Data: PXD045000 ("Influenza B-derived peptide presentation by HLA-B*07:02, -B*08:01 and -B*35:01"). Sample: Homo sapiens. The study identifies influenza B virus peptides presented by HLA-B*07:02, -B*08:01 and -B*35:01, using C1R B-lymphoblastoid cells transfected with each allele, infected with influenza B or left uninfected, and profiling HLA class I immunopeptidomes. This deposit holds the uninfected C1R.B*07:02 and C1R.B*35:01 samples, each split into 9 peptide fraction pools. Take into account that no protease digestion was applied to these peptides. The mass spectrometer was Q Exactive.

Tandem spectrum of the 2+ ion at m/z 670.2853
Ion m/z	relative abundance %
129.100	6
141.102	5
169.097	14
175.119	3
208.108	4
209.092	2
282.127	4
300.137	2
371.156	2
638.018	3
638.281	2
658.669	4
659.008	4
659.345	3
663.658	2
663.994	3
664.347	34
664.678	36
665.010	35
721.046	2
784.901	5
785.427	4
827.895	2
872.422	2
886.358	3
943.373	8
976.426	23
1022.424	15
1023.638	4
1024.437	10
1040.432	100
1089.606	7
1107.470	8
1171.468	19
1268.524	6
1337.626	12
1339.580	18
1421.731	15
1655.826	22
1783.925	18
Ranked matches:
1) APMPGTDSSSRSM[+15.9949] (highly likely, 90%)
Mods: oxidation on M13
Theoretical neutral mass: 1338.5544 Da
Precursor error: +1.2 ppm
Explained intensity: 45%
Backbone bonds with an ion: 5 of 12
Protein match: Ubiquitin-like protein 7 (UBL7, Q96S82)
Location: 200-212
Precursor neutral mass: 1338.556 Da
Identified fragments:
ion	m/z
a2	141.102
b2	169.097
b3-18	282.127
b3	300.137
internal-PGTD	371.156
prec-64^2+	638.281
y8	886.358
y9	943.373
y10-64	976.426
y10-18	1022.424
y10	1040.432
y11-64	1107.470
y11	1171.468
y12	1268.524